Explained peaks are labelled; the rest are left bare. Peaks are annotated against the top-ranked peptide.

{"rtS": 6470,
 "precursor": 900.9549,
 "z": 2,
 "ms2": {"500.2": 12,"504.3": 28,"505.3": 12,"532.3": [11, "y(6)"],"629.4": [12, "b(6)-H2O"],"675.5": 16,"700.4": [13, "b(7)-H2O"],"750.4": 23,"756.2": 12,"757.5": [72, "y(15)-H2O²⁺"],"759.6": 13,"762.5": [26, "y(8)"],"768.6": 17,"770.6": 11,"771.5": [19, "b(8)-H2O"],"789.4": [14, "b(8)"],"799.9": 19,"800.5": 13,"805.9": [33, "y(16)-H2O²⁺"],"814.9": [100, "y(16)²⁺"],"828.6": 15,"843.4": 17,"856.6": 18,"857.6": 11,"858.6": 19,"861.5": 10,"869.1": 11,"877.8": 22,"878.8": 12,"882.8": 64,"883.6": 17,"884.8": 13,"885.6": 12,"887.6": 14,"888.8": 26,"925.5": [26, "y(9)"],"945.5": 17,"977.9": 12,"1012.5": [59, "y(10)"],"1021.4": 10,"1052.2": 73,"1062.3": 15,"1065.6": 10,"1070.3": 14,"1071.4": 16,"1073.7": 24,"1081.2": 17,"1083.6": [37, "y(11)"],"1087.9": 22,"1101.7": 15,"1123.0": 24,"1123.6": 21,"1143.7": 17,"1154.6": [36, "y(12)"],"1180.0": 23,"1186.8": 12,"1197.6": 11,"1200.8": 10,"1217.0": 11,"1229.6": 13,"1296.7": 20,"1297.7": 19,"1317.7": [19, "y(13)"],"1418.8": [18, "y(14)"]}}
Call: ATPLTYAASYTESLGGAK
Est. probability: 99%
Alternatives: none
Mods: none
Bonds covered: 9 of 17
From protein: Tryptophan synthase beta chain (trpB, A6QGS4)
Location: 62-79
Organism: Staphylococcus aureus
Precursor neutral mass: 1799.895 Da

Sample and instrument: Organism(s): Staphylococcus aureus subsp. aureus str. Newman. Proteolysis was carried out with trypsin. The experiment used CID for fragmentation. Low-resolution MS/MS; allow 0.5 m/z on fragment masses.